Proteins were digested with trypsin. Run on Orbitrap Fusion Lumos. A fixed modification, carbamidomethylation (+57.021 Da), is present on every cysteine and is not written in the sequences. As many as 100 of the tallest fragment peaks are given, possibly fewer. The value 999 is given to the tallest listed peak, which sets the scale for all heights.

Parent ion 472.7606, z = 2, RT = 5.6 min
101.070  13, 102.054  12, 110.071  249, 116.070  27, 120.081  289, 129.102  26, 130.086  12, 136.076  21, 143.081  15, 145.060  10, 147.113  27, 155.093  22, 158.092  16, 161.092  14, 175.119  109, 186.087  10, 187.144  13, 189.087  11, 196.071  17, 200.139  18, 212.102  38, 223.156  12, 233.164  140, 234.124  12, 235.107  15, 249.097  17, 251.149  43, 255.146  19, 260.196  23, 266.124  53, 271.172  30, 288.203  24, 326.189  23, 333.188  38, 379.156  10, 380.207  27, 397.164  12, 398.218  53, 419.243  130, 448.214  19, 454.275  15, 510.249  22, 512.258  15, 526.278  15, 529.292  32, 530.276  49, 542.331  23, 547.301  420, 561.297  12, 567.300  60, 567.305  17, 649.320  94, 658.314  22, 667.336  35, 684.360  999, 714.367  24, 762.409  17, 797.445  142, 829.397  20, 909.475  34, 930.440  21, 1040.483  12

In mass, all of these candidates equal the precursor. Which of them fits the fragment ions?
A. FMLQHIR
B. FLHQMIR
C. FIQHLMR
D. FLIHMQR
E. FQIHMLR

B, which is FLHQMIR. For the b and y ions, the match counts are 3 for A, 8 for B, 5 for C, 3 for D and 5 for E.

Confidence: 0.99
Peak annotations:
ion	m/z
imm. Q	101.070
imm. H	110.071
imm. F	120.081
y1-NH3	158.092
y1	175.119
internal LH-CO	223.156
a2	233.164
internal LH	251.149
internal HQ	266.124
y2-NH3	271.172
y2	288.203
b3-H2O	380.207
internal HQM	397.164
b3	398.218
y3	419.243
internal LHQM	510.249
b4	526.278
y4-H2O	529.292
y4-NH3	530.276
y4	547.301
y5-NH3	667.336
y5	684.360
y6	797.445